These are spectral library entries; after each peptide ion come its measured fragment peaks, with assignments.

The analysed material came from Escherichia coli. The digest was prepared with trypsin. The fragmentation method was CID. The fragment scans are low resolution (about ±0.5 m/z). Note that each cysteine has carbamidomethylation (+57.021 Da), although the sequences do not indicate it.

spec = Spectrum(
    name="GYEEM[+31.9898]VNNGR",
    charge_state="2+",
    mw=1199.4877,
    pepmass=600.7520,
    peakList={232.14: (1096, "y2"), 243.02: 1167, 249.10: 1300, 346.09: (1213, "y3"), 392.03: 1440, 426.17: (1104, "y7^2+"), 445.15: 893, 460.08: (3503, "y4"), 461.09: 927, 463.16: 1070, 481.34: 1828, 490.76: (1869, "y8^2+"), 535.10: 1017, 543.27: 889, 559.14: (2646, "y5"), 560.21: (949, "y5 13C"), 564.22: 1001, 565.32: 862, 569.24: 1278, 570.27: 1313, 574.45: 1360, 578.86: 1485, 582.17: 3186, 583.17: 9999, 584.16: 887, 591.62: (7177, "precursor-H2O^2+"), 592.43: 4563, 722.19: (1682, "y6"), 739.23: 3215, 741.15: (2400, "b6"), 755.23: 2235, 756.31: 1123, 810.27: 1564, 851.31: (2365, "y7"), 870.23: 1063, 925.32: 2020, 957.36: 3757, 958.28: 1687, 969.27: (1063, "b8"), 980.24: (1230, "y8")}
)
Conf.: strong